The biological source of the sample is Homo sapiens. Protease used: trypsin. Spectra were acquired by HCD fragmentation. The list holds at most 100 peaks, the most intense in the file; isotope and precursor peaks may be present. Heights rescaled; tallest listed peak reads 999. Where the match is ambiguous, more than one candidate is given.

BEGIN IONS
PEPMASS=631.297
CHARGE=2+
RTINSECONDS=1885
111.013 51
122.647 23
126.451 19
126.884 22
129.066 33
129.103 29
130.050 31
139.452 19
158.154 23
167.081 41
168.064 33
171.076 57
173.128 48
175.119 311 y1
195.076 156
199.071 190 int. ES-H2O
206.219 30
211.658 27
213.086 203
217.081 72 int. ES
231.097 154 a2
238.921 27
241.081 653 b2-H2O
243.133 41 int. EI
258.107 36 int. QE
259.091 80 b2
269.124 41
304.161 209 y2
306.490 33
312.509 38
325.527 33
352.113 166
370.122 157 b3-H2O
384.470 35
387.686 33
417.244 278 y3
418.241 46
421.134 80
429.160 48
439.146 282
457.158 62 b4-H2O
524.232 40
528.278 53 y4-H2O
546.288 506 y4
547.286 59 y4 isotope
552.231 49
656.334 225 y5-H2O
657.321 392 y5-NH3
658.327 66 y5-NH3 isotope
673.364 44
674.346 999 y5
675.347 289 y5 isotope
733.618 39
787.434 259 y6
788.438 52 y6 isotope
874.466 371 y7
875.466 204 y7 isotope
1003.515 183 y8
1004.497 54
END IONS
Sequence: EEESIQEIQ[Deamidated]R
Reliability: 99%
Chemical formula: C51H84N14O23
Share of listed intensity explained: 75%
Bond coverage: 8 of 9
Protein match: Zinc finger protein DPF3 (DPF3, Q92784)
Protein positions: 135-144
Residues whose order the peaks leave open: none